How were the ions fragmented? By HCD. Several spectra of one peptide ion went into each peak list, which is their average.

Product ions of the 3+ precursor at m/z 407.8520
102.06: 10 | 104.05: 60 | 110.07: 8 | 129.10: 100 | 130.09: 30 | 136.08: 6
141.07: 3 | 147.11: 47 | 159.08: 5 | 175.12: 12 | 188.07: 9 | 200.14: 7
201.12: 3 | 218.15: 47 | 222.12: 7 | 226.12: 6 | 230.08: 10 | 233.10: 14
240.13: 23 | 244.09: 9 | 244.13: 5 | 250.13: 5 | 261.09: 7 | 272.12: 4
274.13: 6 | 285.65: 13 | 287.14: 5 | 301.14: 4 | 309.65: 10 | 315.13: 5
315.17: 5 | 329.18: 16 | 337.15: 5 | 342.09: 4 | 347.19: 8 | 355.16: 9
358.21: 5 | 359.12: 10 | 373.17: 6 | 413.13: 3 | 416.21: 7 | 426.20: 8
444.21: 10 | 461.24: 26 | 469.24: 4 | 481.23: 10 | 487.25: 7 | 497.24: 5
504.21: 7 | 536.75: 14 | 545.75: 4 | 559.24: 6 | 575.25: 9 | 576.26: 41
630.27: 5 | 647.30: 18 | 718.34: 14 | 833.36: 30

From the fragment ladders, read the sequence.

From precursor m/z 407.8520 and charge 3+, the neutral mass comes to 1220.534 Da.

The y series is read from the C-terminus and starts from water plus a proton (19.018):
y1 147.11: +128.09 = K
y2 218.15: +71.04 = A
y3 347.19: +129.04 = E
y4 461.24: +114.05 = N
y5 576.26: +115.02 = D
y6 647.30: +71.04 = A
y7 718.34: +71.04 = A
y8 833.36: +115.02 = D
The gap from the last y ion to the whole peptide (MH+) is 388.18, which corresponds to residues not identified by this step

b ladder (N-terminus first), start = proton (1.007):
b2 261.09: +260.08 = a gap (could be E + M, in either order)
b4 504.21: +243.12 = a gap (could be D + K, or G + W, or R + S, in either order)
b5 575.25: +71.04 = A

Given the precursor mass, the b ion at 261.09 and the y ion at 833.36 break bonds that are 128.10 apart: K

Sequence with mass gaps: (260.08 Da)KDAADNEAK.

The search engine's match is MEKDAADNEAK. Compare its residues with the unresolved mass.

260.08 Da is ME, whose residues add up to 260.083.
The peptide's calculated mass is 1220.534 Da.

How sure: secure
Annotated peaks: 102.06 imm(E) | 104.05 imm(M) | 129.10 y1-H2O | 130.09 y1-NH3 | 147.11 y1 | 200.14 y2-H2O | 201.12 y2-NH3 | 218.15 y2 | 230.08 int DN | 233.10 a2 | 244.09 int NE | 244.13 int KD | 261.09 b2 | 315.13 b6-NH3++ | 315.17 int KDA | 329.18 y3-H2O | 347.19 y3 | 355.16 int EKD-H2O | 359.12 int DNE | 373.17 int EKD | 444.21 y4-NH3 | 461.24 y4 | 481.23 y9++ | 504.21 b4 | 536.75 y10-H2O++ | 545.75 y10++ | 559.24 y5-NH3 | 575.25 b5 | 576.26 y5 | 630.27 y6-NH3 | 647.30 y6 | 718.34 y7 | 833.36 y8